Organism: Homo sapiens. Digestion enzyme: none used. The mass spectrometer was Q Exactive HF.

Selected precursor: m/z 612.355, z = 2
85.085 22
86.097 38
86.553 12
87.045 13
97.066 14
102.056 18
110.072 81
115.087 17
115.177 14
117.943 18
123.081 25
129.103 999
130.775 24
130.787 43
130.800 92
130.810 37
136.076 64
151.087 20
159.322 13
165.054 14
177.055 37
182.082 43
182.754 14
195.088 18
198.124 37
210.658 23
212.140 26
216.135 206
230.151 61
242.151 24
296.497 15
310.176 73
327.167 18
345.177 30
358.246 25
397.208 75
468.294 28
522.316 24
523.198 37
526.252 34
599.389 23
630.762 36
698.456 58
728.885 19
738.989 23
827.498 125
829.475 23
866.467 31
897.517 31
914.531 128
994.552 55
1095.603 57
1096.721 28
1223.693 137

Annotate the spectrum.
prec 1223.693
b_8 914.531
b_7 827.498
y_3 397.208
y_2 310.176
Y immonium 136.076
b_2 230.151
b_6 698.456
y_9 1095.603
y_8 994.552
y_1 182.082
L/I immonium 86.097
y_4 526.252
y_7 866.467
internal ESK 345.177
b_4-H2O 468.294
b_2-H2O 212.140
b_3 358.246
b_5 599.389
internal ESK-H2O 327.167
E immonium 102.056

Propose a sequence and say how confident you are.
  KTKQLVESKY (99%)